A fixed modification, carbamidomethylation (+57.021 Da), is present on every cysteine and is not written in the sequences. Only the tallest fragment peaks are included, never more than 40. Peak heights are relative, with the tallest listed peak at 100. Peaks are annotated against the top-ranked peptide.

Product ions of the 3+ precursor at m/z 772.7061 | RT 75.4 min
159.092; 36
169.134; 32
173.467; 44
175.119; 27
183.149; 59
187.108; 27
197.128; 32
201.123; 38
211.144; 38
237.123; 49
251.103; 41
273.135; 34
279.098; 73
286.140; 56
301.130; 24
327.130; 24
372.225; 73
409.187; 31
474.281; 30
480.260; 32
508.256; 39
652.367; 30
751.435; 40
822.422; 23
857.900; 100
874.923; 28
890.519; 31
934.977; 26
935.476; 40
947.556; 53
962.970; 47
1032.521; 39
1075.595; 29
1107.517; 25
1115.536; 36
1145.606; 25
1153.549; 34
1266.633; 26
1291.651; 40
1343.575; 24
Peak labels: 251.103 (a2), 279.098 (b2), 286.140 (int VDA), 372.225 (y3), 857.900 (y15++), 962.970 (y17++), 1107.517 (y10)
Best match: YDLPIPLEHMGMVDAFDPQK
Estimated probability: 0.90
Chemical formula: C105H158N24O31S2
Monoisotopic mass: 2315.0966 Da
Error: -0.1 ppm
Bond coverage: 5 of 19
Residues whose order the peaks leave open: Y1-D2, P4-I5, P6-M10, G11-D17, P18-K20

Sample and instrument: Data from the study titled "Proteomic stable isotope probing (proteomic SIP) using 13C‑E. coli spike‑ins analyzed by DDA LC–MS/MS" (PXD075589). Recorded for this sample: organism: mouse gut microbiome with Escherichia coli spike-in; material: feces peptides spiked with E. coli peptides; treatment: 13C-labeled E. coli peptide spike-in; dose: 2 atom% 13C. Enzyme used for proteolysis: trypsin. Fragment spectra were generated by HCD and measured on Orbitrap Fusion.